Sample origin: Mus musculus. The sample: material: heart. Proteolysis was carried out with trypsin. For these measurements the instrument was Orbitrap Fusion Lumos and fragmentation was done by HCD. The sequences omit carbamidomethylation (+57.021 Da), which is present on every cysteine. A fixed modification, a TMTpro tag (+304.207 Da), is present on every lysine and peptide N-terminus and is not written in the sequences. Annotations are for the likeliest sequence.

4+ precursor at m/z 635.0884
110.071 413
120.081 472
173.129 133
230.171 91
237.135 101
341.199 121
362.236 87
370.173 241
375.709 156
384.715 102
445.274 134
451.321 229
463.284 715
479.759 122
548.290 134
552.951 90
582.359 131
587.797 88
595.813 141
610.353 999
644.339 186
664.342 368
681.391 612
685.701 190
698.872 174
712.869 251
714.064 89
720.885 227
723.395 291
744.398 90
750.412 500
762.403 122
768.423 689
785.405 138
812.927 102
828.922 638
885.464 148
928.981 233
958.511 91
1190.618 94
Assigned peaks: 370.173 y3 +HVD | 1190.618 y7 | 595.813 y7 2+ | 664.342 y8 2+ +H | 720.885 y9 2+ +L | 785.405 y10 2+ +E | 828.922 y11 2+ +S | 552.951 y11 3+ | 885.464 y12 2+ +L | 928.981 y13 2+ +S | 362.236 b1 +G | 463.284 b2 +T | 610.353 b3 +F | 681.391 b4 +A | 768.423 b5 +S | 685.701 b13 3+ | 723.395 b14 3+ +L | 445.274 b2-H2O | 750.412 b5-H2O | 582.359 a3 | 237.135 internal HV | 110.071 imm H | 120.081 imm F
Candidates, best first:
1) GTFASLSELHCDKLHVD (0.99)
Modified residues: only the fixed ones
Molecular formula: C99[13C]14H179N25[15N]4O34S
Cleavages seen: 12 of 16
Precursor neutral mass: 2536.324 Da